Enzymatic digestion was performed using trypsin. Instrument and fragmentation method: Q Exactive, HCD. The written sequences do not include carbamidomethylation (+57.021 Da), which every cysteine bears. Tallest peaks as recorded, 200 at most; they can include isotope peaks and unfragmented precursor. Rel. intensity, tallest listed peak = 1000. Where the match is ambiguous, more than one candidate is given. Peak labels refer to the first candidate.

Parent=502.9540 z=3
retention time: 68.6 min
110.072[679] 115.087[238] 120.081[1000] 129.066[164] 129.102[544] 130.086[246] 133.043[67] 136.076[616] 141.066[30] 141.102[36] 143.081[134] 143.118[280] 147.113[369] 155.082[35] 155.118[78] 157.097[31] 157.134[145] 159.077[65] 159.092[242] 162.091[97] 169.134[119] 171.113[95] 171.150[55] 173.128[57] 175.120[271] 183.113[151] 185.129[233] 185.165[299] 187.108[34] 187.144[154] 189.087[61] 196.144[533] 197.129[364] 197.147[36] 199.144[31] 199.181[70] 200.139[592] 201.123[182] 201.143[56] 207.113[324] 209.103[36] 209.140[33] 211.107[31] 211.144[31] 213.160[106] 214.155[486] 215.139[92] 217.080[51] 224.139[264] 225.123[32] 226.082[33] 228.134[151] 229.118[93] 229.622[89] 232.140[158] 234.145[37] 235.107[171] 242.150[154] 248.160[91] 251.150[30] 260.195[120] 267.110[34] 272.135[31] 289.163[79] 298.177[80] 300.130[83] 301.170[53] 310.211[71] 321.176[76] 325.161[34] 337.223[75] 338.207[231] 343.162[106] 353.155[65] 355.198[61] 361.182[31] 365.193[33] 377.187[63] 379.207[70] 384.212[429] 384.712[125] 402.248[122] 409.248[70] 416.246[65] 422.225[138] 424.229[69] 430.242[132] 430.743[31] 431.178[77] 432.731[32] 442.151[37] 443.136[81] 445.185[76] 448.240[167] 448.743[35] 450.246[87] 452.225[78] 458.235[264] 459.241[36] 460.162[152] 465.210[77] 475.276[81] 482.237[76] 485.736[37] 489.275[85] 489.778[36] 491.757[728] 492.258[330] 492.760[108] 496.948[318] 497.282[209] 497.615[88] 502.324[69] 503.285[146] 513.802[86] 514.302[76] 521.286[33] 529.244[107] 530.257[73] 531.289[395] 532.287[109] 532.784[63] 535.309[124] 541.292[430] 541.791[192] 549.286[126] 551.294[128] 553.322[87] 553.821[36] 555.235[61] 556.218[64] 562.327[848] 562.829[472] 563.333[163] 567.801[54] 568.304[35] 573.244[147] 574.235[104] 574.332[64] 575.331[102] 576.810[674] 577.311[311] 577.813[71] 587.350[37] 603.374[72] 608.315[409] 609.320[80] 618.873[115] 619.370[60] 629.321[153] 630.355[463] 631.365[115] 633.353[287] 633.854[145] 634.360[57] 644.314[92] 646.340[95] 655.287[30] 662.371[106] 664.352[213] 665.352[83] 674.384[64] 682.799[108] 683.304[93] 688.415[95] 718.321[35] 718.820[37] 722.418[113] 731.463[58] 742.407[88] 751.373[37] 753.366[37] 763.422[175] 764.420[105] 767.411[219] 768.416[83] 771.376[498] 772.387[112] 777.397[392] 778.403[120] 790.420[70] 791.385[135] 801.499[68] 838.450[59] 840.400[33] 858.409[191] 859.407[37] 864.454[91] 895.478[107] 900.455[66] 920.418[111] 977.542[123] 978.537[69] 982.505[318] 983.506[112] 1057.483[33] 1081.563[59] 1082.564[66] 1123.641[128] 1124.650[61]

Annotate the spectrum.
175.120 y1, 289.163 y2, 402.248 y3, 531.289 y4, 630.355 y5, 767.411 y6, 384.212 y6^2, 838.450 y7, 895.478 y8, 448.240 y8^2, 982.505 y9, 491.757 y9^2, 541.292 y10^2, 576.810 y11^2, 633.353 y12^2, 242.150 b2, 272.135 y2-17, 567.801 y11-18^2, 224.139 b2-18, 225.123 b2-17, 337.223 b3-18, 338.207 b3-17, 409.248 b4-17, 722.418 b8-18, 430.242 b9-18^2, 214.155 a2, 496.948 precursor-18^3, 353.155 internal-SGAH, 365.193 internal-GAHV, 110.072 imm. H, 384.712 y6^2 isotope, 430.743 b9-18^2 isotope, 448.743 y8^2 isotope, 492.258 y9^2 isotope, 492.760 y9^2 2nd isotope, 497.282 precursor-18^3 isotope, 497.615 precursor-18^3 2nd isotope, 532.287 y4 isotope, 541.791 y10^2 isotope, 568.304 y11-18^2 isotope, 577.311 y11^2 isotope, 577.813 y11^2 2nd isotope, 633.854 y12^2 isotope, 634.360 y12^2 2nd isotope, 768.416 y6 isotope, 983.506 y9 isotope

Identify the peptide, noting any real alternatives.
QIIAVSGAHVELNR
Probability: 0.90
Could also be: none in contention

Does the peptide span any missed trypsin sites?
None were missed.

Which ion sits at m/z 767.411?
The m/z 767.411 peak is y6, meaning the last 6 residues (HVELNR), charge 1+.

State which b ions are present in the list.
b2.